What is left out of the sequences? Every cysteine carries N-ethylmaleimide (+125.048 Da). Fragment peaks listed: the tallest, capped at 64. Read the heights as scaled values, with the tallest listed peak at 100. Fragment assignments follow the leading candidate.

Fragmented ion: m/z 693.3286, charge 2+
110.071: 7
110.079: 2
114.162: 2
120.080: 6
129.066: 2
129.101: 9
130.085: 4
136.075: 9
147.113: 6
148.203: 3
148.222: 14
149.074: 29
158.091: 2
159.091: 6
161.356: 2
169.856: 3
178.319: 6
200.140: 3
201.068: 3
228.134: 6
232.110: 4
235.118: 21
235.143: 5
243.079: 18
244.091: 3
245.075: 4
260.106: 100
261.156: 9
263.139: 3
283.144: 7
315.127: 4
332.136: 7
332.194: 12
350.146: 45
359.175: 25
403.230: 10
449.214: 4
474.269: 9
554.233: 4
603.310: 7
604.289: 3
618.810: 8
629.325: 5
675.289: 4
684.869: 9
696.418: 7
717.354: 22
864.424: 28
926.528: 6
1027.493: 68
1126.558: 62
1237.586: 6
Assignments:
mz,ion
147.113,y1 +K
261.156,y2 +N
332.194,y3 +A
403.230,y4 +A
474.269,y5 +A
603.310,y6 +E
717.354,y7 +N
864.424,y8 +F
1027.493,y9 +Y
1126.558,y10 +V
260.106,b2 +MQ
359.175,b3 +V
129.101,y1-18
130.085,y1-17
1237.586,y11-17
618.810,y11-18(2+)
243.079,b2-17
232.110,a2
200.140,QV-28 internal
228.134,QV internal
235.143,VY-28 internal
244.091,NE internal
263.139,VY internal
120.080,immonium F
136.075,immonium Y
Candidates, best first:
1. MQVYFNEAAANK (very strong, 99%)
Mods: none
Calculated monoisotopic mass: 1384.6445 Da
Mass error: -1.4 ppm
Share of listed intensity explained: 68%
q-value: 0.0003
Stretches of unproven order: M1-Q2

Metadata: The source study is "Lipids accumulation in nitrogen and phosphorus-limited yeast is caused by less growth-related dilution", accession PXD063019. The study covers Yarrowia lipolytica and Rhodotorula toruloides. Experimental condition: strain: IFO0880; material: cells; method: label-free data-dependent acquisition, Orbitrap Fusion Lumos. Protease for the digest: trypsin. Fragmentation was done with HCD.